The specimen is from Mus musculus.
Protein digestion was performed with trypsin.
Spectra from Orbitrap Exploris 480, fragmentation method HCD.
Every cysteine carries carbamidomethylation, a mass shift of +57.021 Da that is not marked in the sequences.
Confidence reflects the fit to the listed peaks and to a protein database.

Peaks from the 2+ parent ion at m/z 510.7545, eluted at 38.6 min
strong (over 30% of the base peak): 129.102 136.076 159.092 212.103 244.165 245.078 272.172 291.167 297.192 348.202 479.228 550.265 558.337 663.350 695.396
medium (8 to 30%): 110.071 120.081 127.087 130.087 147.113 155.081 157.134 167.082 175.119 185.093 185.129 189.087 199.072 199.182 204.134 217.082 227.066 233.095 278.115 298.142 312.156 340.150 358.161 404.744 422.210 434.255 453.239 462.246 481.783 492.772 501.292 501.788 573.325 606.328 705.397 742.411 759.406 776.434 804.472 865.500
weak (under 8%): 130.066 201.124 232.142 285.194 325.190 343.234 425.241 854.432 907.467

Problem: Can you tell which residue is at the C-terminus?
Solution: Lysine [K].

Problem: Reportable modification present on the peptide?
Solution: None to report.

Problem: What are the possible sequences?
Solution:
1) EDILAGMSGK, 0.99

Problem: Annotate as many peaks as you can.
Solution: {"550.27": "y6", "663.35": "y7", "479.23": "y5", "245.08": "b2", "291.17": "y3", "129.10": "y1-H2O", "147.11": "y1", "217.08": "a2", "227.07": "b2-H2O", "759.41": "y8-NH3", "358.16": "b3", "204.13": "y2", "776.43": "y8", "340.15": "b3-H2O", "130.09": "y1-NH3", "453.24": "b4-H2O", "422.21": "y4"}